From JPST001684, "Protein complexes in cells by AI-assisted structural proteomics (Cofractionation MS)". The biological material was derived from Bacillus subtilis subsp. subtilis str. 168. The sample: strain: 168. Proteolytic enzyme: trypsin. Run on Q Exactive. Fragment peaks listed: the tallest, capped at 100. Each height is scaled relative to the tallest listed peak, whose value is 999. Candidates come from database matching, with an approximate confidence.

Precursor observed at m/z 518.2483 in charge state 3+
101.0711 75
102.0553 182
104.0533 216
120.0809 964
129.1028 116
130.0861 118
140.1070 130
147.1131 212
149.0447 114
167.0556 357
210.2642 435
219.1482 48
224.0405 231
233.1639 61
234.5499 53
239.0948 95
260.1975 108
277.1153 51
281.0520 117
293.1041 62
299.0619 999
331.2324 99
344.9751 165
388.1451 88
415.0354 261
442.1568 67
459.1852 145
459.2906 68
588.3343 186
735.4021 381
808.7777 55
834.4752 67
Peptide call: TGNDAMEVFEQALK 0.99
Formula: C66H105N17O24S; Calculated monoisotopic mass: 1551.7239 Da; Mass error: -0.5 ppm; Matched intensity: 50%; Bond coverage: 9 of 13; Protein: Small ribosomal subunit protein uS7 (rpsG, P21469); Residues the ladder does not order: T1-D4, M6-E7
Peak assignments: {"101.07": "Q immonium", "102.06": "E immonium", "104.05": "M immonium", "120.08": "F immonium", "129.10": "y1-H2O", "130.09": "y1-NH3", "147.11": "y1", "260.20": "y2", "277.12": "internal FE", "331.23": "y3", "388.15": "b4", "442.16": "b5-NH3", "459.19": "b5", "459.29": "y4", "588.33": "y5", "735.40": "y6", "834.48": "y7"}